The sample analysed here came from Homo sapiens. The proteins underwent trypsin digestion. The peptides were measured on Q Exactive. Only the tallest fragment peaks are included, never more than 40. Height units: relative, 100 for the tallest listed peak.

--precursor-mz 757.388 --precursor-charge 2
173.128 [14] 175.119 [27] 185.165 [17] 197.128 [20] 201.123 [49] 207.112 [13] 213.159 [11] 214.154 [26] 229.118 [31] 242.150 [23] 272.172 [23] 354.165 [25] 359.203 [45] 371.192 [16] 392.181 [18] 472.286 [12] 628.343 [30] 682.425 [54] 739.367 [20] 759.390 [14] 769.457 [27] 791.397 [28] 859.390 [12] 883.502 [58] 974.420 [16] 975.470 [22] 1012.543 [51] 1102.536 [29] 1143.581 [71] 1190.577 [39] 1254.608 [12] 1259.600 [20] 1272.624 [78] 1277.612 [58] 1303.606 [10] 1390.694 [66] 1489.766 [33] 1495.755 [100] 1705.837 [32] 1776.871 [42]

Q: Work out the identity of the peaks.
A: 175.119 is y1+; 272.172 is y2+; 359.203 is y3+; 472.286 is y4+; 682.425 is y6+; 769.457 is y7+; 883.502 is y8+; 1012.543 is y9+; 1143.581 is y10+; 1272.624 is y11+; 242.150 is b2+; 371.192 is b3+; 1254.608 is y11-H2O+; 354.165 is b3-NH3+; 214.154 is a2+; 173.128 is int(LS-CO); 201.123 is int(LS)

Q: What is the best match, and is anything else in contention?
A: QLEMENSPLLSPR
Certainty: firm, 99%

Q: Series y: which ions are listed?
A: y1, y2, y3, y4, y6, y7, y8, y9, y10 and y11.

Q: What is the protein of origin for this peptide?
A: Band 4.1-like protein 5 (EPB41L5, Q9HCM4), residues 511 to 523.

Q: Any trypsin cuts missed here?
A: Count: 0.

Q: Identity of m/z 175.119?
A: The peak at m/z 175.119 is the ion y1+, which here means the last residue (R), charge 1+.